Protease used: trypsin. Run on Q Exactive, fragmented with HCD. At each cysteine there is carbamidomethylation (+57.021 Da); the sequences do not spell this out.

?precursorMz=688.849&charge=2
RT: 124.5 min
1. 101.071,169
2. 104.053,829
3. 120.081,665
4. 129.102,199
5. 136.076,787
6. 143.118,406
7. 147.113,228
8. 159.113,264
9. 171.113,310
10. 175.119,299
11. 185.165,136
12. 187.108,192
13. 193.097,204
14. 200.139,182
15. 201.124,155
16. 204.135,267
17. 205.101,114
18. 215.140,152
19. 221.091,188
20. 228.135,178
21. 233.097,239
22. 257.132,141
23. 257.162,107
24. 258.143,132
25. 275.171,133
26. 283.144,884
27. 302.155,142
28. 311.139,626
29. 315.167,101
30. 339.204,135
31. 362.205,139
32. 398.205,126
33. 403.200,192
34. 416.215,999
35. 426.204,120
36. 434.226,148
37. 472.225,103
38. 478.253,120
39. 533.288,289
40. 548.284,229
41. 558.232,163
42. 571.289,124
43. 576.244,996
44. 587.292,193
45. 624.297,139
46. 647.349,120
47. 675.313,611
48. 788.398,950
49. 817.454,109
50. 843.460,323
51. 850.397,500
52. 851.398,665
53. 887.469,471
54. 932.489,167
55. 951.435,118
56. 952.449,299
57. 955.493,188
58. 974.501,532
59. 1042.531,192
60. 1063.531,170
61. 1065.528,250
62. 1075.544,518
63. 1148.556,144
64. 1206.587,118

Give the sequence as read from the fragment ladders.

With a charge of 2+, the precursor at m/z 688.849 amounts to 1375.683 Da as a neutral molecule.

y ladder from the C-terminus, baseline water + proton = 19.018:
y1 147.113: +128.095 = K
y2 204.135: +57.022 = G
y4 416.215: +212.080 = possibly D + P
y5 576.244: +160.029 = C(+57.02)
y6 675.313: +99.069 = V
y7 788.398: +113.085 = L/I
y8 887.469: +99.071 = V
y9 974.501: +87.032 = S
y10 1075.544: +101.043 = T
y11 1206.587: +131.043 = M
MH+ - last y ion: 170.10 = possibly A + V, or G + L/I

Beginning at a proton (1.007), read the b ions from the N-terminus:
b2 171.113: +170.106 = possibly A + V, or G + L/I
b3 302.155: +131.042 = M
b4 403.200: +101.045 = T

From these steps alone: {170.106}MTSVLVC{212.080}GK. Any L could be I.

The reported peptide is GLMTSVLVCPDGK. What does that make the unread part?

170.106 = GL (calculated 170.106)
212.080 = PD (calculated 212.080)
Its calculated mass is 1375.684 Da, and the precursor gives 1375.683.

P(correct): 99%
Fragment ions: y4+ (416.22), y5+ (576.24), y7+ (788.40), imm(M) (104.05), y6+ (675.31), y9+ (974.50), y10+ (1075.54), y8+ (887.47), a2+ (143.12), b2+ (171.11), y2+ (204.14), int. MT (233.10), y1+ (147.11), y1-H2O+ (129.10), b4+ (403.20), y2-NH3+ (187.11), y5-H2O+ (558.23), b3+ (302.16), y4-H2O+ (398.21), b6-H2O+ (571.29), y11+ (1206.59), int. MT-CO (205.10), b5-H2O+ (472.23)